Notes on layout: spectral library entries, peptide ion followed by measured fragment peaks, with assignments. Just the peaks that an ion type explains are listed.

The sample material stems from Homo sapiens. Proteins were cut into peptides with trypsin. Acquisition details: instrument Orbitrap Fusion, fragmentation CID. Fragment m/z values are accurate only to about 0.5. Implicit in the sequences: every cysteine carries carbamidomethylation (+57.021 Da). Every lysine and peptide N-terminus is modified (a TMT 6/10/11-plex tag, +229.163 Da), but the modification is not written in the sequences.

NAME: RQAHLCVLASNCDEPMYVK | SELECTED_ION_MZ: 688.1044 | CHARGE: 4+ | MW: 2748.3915
m/z,RA,annotation
376.23,28,y1
377.27,5,y1 13C
433.99,62,y5++
475.29,35,y2
476.47,10,y2 13C
585.90,10,b13+++
628.99,59,b14+++
638.32,20,y3
639.51,10,y3 13C
661.38,30,b15+++
705.05,34,b16+++
759.48,100,b17+++
769.52,4,y4
792.47,75,b18+++
820.70,3,b12++
866.51,13,y5
867.47,7,y5 13C
942.43,40,b14++
Confidence: 0.99

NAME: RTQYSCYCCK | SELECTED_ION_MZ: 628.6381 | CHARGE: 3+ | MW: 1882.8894
m/z,RA,annotation
376.03,58,y1
386.21,7,b1
513.74,32,b6++
536.25,98,y2
537.37,10,y2 13C
594.85,42,b7++
598.30,59,b3-NH3
622.94,36,prec-H2O+++
674.91,34,b8++
696.31,100,y3
697.32,13,y3 13C
755.17,27,b9++
778.40,6,b4
859.42,37,y4
860.30,14,y4 13C
1019.54,18,y5
1025.51,5,b6
1188.62,6,b7
Confidence: 0.99

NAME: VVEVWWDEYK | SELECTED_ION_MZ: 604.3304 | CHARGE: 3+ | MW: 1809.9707
m/z,RA,annotation
376.28,85,y1
377.26,15,y1 13C
421.79,10,b5++
485.55,26,y5++
514.62,38,b6++
521.33,4,y2-H2O
539.27,66,y2
540.43,26,y2 13C
557.29,8,b3
572.39,13,b7++
637.12,79,b8++
638.40,11,b4-H2O
656.44,29,b4
657.39,10,b4 13C
668.47,18,y3
669.36,9,y3 13C
718.73,100,b9++
783.36,31,y4
784.48,13,y4 13C
842.43,69,b5
843.56,37,b5 13C
969.40,3,y5
1028.44,13,b6
1029.43,7,b6 13C
1143.58,5,b7
Confidence: 0.99